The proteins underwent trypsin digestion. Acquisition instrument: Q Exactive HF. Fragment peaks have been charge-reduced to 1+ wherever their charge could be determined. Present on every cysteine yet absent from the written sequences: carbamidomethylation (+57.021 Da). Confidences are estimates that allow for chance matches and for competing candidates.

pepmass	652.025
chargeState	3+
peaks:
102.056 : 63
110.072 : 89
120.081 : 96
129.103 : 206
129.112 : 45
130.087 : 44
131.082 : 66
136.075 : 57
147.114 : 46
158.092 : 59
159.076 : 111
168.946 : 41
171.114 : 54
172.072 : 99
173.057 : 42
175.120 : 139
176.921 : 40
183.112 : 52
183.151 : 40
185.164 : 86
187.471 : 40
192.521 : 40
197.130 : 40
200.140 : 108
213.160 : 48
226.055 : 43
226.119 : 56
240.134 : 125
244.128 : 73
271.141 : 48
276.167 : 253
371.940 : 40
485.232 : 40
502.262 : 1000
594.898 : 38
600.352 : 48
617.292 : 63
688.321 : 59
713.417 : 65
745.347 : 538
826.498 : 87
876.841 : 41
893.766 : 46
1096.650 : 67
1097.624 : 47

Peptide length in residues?
Length: 19 residues.

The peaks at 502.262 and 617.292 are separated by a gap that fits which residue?
Gap 115.030: aspartate (D), residue mass 115.027.

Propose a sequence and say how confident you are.
ASVN(+0.98)KVILVGNLGADPETR [0.90]

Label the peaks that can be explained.
102.056 imm. E
129.112 imm. R
131.082 a2
158.092 y1-NH3
159.076 b2
171.114 int. LG
172.072 int. GN
175.120 y1
185.164 int. VI-CO
213.160 int. VI
240.134 b3-H2O
244.128 int. N(+0.98)K
271.141 int. VGN
276.167 y2
485.232 y4-NH3
502.262 y4
617.292 y5
688.321 y6
713.417 b7
745.347 y7
826.498 b8
1096.650 b11

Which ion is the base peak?
The identity of the m/z 502.262 peak is y4: the last 4 residues (PETR), charge 1+.

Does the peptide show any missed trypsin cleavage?
The missed-cleavage count is 1, with no cut after K5.